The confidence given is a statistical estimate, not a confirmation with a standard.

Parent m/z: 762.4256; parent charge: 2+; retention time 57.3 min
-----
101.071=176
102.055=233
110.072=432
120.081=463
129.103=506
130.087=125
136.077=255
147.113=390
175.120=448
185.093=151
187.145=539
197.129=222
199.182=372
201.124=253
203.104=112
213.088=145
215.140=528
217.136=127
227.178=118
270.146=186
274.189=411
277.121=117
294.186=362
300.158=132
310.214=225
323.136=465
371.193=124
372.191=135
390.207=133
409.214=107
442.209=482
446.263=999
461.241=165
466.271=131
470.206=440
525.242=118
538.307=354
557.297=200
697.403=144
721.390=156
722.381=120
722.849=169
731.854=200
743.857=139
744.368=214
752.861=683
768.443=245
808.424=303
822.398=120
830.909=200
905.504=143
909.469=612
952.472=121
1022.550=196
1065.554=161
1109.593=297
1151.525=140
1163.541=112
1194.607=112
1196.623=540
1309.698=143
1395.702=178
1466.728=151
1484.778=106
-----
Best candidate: LTISSLTSFQPTTK, probability 99%
Monoisotopic mass: 1522.8243 Da
Precursor mass error: +8.1 ppm
Bonds covered: 9 of 13
From protein: Mitochondrial translation optimization protein 1 (MTO1, P53070)
Location: 23-36
Species: Saccharomyces cerevisiae
Precursor neutral mass: 1522.837 Da
Peak identities: 101.071: imm. Q | 120.081: imm. F | 129.103: y1-H2O | 130.087: y1-NH3 | 147.113: y1 | 187.145: a2 | 197.129: b2-H2O | 215.140: b2 | 300.158: int(PTT) | 310.214: b3-H2O | 446.263: y4 | 557.297: y5-NH3 | 721.390: y6 | 808.424: y7 | 909.469: y8 | 1022.550: y9 | 1109.593: y10 | 1196.623: y11 | 1309.698: y12

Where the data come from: Source species: Saccharomyces cerevisiae. Proteolysis was carried out with trypsin. Fragmentation = HCD.